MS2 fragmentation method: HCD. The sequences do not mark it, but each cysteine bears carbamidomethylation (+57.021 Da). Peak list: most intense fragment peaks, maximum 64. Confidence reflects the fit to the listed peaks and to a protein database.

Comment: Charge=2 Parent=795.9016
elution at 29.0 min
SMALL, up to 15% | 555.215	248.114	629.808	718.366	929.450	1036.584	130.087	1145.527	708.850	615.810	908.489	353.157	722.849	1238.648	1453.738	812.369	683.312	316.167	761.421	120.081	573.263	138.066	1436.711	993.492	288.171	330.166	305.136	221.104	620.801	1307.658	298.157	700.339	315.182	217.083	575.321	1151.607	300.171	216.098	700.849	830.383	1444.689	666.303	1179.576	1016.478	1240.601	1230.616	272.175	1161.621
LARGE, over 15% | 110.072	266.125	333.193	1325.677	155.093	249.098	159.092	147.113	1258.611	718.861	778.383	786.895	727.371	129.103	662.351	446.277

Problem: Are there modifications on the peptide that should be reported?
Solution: No, there is none to report.

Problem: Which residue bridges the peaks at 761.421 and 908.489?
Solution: The two peaks differ by 147.068; this matches phenylalanine (F), residue mass 147.068.

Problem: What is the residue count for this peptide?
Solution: The peptide is 13 residues long.

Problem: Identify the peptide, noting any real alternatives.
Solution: HQSSDKFVSELWK
Certainty: 99%
Lower-ranked matches: none

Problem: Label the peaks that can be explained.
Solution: 110.072 Imm-H, 120.081 Imm-F, 129.103 y1-H2O+, 130.087 y1-NH3+, 147.113 y1+, 159.092 Imm-W, 216.098 internal QS, 217.083 internal SE, 248.114 b2-H2O+, 249.098 b2-NH3+, 266.125 b2+, 272.175 internal LW-CO, 300.171 internal LW, 315.182 y2-H2O+, 316.167 y2-NH3+, 330.166 internal SEL, 333.193 y2+, 353.157 b3+, 446.277 y3+, 555.215 b5+, 573.263 b10++, 575.321 y4+, 620.801 b11-H2O++, 629.808 b11++, 662.351 y5+, 683.312 b6+, 718.366 y12-H2O++, 718.861 y12-NH3++, 722.849 b12++, 727.371 y12++, 761.421 y6+, 786.895 precursor-H2O++, 812.369 b7-H2O+, 830.383 b7+, 908.489 y7+, 929.450 b8+, 1016.478 b9+, 1036.584 y8+, 1145.527 b10+, 1151.607 y9+, 1230.616 a11+, 1238.648 y10+, 1240.601 b11-H2O+, 1258.611 b11+, 1307.658 y11-H2O+, 1325.677 y11+, 1436.711 y12-NH3+, 1444.689 b12+, 1453.738 y12+

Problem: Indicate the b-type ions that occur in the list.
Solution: b2, b3, b5, b6, b7, b8, b9, b10, b11 and b12.